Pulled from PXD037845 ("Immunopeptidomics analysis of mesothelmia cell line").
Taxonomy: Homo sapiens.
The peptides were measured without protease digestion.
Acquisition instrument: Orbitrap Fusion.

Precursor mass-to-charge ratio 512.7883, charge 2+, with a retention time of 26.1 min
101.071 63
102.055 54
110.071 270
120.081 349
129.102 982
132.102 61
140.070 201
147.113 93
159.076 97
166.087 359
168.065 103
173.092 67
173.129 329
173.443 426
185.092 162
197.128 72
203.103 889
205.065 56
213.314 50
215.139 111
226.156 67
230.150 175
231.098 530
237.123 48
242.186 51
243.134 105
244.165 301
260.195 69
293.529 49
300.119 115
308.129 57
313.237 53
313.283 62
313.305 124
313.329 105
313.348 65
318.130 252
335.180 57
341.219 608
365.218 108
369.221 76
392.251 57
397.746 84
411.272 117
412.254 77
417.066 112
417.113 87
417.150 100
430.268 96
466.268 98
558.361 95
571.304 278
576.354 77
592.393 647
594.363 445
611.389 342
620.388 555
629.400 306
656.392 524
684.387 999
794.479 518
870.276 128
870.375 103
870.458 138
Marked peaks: 166.087 y1 | 237.123 y2 | 365.218 y3 | 466.268 y4 | 594.363 y5 | 794.479 y7 | 397.746 y7²⁺ | 231.098 b2 | 318.130 b3 | 576.354 y5-H2O | 300.119 b3-H2O | 203.103 a2 | 430.268 internal SLKT | 102.055 imm E | 120.081 imm F
Peptide matches:
1. TESLKTKAF (confident)
Mods: none; Elemental formula: C46H77N11O15; Error: +1.9 ppm; Share of listed intensity explained: 29%; Backbone bonds with an ion: 7 of 8; Protein: Bromodomain adjacent to zinc finger domain protein 2B (BAZ2B, Q9UIF8); Position in protein: 1194-1202